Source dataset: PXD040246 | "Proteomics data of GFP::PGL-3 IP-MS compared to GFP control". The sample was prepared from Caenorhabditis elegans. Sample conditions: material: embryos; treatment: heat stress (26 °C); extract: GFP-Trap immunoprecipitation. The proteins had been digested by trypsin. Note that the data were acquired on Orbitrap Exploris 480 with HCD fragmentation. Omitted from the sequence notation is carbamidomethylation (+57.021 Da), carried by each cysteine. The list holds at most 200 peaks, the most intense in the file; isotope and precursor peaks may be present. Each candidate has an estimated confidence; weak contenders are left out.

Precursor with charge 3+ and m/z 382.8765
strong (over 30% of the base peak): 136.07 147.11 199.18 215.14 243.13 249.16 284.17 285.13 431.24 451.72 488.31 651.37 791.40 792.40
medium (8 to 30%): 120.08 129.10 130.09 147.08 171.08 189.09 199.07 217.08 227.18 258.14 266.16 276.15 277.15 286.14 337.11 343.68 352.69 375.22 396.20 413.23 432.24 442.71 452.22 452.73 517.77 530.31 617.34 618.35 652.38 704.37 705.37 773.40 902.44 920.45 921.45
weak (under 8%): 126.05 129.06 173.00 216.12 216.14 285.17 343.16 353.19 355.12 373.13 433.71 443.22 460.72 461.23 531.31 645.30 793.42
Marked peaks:
mz,ion
147.11,y1
284.17,y2
431.24,y3
216.12,y3²⁺
530.31,y4
617.34,y5
704.37,y6
352.69,y6²⁺
791.40,y7
396.20,y7²⁺
920.45,y8
460.72,y8²⁺
227.18,b2
129.10,y1-H2O
130.09,y1-NH3
266.16,y2-H2O
413.23,y3-H2O
343.68,y6-H2O²⁺
773.40,y7-H2O
902.44,y8-H2O
451.72,y8-H2O²⁺
199.18,a2
189.09,internal ES-CO
199.07,internal ES-H2O
215.14,internal LE-CO
217.08,internal ES
243.13,internal LE
285.13,internal FH
120.08,immonium F
216.14,internal LE-CO iso1
285.17,y2 iso1
286.14,internal FH iso1
353.19,y6²⁺ iso1
432.24,y3 iso1
452.22,y8-H2O²⁺ iso1
452.73,y8-H2O²⁺ iso2
531.31,y4 iso1
618.35,y5 iso1
705.37,y6 iso1
792.40,y7 iso1
921.45,y8 iso1
Proposed peptides:
- ILESSSVFHK | 0.99
Mods: none | Chemical formula: C52H83N13O16 | Calculated mass: 1145.6081 Da | Error: -0.4 ppm | Explained intensity: 73% | Bond coverage: 8 of 9 | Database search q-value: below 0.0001 | Protein: Wings apart-like protein homolog 1 (wapl-1, H2L0H5) | Residues: 440-449 | Protein's organism: Caenorhabditis elegans | Precursor neutral mass: 1145.608 Da